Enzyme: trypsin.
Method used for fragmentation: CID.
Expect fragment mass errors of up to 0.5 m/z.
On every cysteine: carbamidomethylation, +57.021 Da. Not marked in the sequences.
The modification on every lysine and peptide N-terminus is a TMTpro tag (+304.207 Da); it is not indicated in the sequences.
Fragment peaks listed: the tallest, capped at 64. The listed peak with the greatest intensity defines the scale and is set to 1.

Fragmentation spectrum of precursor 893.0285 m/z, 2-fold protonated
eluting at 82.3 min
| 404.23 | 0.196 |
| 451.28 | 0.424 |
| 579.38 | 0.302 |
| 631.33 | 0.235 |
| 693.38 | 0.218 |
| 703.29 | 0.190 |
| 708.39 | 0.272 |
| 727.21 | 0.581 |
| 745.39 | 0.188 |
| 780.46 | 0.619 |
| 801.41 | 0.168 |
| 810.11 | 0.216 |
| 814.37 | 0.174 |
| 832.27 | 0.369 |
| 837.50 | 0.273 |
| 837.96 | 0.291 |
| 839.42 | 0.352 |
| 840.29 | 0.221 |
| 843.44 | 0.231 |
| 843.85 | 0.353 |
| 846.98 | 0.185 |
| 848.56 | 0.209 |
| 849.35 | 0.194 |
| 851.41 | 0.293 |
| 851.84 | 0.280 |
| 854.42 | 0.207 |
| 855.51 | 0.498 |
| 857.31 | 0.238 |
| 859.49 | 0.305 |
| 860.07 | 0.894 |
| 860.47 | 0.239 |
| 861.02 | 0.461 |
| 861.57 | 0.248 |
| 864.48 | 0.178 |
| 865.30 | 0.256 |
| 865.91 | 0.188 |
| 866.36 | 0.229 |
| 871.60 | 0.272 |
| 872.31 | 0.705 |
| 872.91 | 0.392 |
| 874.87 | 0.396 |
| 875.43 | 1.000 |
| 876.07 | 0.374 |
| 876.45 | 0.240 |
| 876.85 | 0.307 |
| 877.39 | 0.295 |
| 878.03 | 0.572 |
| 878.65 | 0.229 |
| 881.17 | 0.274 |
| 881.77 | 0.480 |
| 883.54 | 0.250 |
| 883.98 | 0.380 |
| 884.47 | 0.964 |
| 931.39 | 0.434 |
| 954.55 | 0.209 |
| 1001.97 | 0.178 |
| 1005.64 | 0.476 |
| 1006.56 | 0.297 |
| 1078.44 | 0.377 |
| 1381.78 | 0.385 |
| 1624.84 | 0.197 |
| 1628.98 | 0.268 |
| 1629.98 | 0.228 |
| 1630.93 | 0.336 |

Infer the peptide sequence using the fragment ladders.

Neutral precursor mass: 1784.042 Da, from m/z 893.0285 at charge 2+.

y ions: C-terminus first, starting mass water plus a proton (19.018):
y1 451.28: +432.26 = K(+304.21)
y2 579.38: +128.10 = Q
y3 693.38: +114.00 = N
y4 780.46: +87.08 = S
y 1381.78: +601.32 = a gap that this step does not resolve
Intact peptide (MH+) less the final y ion: 403.27 = V with the terminal +304.21

b series from the N-terminal end, starting value H+ (1.007):
b1 404.23: +403.22 = V with the terminal +304.21
b3 631.33: +227.10 = maybe A + R, or L/I + N, or Q + V; order not shown
b4 745.39: +114.06 = N
b6 1005.64: +260.25 = maybe E + M, or F + L/I, or L/I + M(+15.99), or P + Y; order not shown

Partial sequence: V(227.10 Da)N(260.25 Da)SNQK.

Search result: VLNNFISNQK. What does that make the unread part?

227.10: LN, 227.127 by calculation
260.25: FI, 260.152 by calculation
The whole peptide comes to 1784.044 Da, against 1784.042 measured.

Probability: 0.99
Assigned peaks: {"b1": 404.23, "y1": 451.28, "y2": 579.38, "b3": 631.33, "y3": 693.38, "b4": 745.39, "y4": 780.46, "p-H2O^2": 883.98, "b6": 1005.64, "b6 13C": 1006.56, "y9": 1381.78}